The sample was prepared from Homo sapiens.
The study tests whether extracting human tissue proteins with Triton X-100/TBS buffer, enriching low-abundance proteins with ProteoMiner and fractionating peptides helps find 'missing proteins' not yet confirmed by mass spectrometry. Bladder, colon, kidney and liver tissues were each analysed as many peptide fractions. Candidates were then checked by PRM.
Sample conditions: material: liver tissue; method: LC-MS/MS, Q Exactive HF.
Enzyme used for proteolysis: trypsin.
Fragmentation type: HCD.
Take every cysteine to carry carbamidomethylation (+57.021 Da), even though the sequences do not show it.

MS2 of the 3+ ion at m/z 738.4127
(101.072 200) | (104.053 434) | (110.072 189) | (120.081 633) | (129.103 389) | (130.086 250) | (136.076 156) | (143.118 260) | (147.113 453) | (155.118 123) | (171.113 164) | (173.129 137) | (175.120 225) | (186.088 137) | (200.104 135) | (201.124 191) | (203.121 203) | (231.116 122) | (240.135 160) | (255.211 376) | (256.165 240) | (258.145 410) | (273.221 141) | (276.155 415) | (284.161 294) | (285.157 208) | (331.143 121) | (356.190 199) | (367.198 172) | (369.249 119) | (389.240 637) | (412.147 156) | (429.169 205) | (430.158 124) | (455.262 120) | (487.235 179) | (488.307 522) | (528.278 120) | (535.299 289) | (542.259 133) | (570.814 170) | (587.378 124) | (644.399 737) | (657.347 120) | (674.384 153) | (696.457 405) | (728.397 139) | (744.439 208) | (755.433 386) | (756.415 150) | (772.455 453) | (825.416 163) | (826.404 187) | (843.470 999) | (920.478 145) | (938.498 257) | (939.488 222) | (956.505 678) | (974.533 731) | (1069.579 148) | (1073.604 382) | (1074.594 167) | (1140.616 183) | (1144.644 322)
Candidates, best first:
  LSTIQNADIIAVMAQGVVIEK [99%]
Mods: none; Calculated mass: 2212.2137 Da; Precursor error: +1.2 ppm; Matched intensity: 66%; Bonds covered: 14 of 20; Organism: Homo sapiens; Order taken from the database: L1-S2, T3-N6, D8-I9, M13-A14
Matched peaks: 101.072 (imm Q) | 104.053 (imm M) | 129.103 (y1-H2O) | 130.086 (y1-NH3) | 143.118 (int. AV-CO) | 147.113 (y1) | 171.113 (int. AV) | 173.129 (a2) | 186.088 (int. NA) | 200.104 (int. AQ) | 201.124 (b2) | 203.121 (int. VM-CO) | 231.116 (int. VM) | 256.165 (int. GVV) | 258.145 (y2-H2O) | 276.155 (y2) | 284.161 (b3-H2O) | 285.157 (int. QGV) | 331.143 (int. MAQ) | 356.190 (int. IQN) | 369.249 (int. GVVI) | 389.240 (y3) | 488.307 (y4) | 587.378 (y5) | 644.399 (y6) | 657.347 (b6) | 728.397 (b7) | 755.433 (y7-NH3) | 772.455 (y7) | 825.416 (b8-H2O) | 826.404 (b8-NH3) | 938.498 (b9-H2O) | 939.488 (b9-NH3) | 956.505 (b9) | 974.533 (y9) | 1069.579 (b10) | 1073.604 (y10) | 1140.616 (b11) | 1144.644 (y11)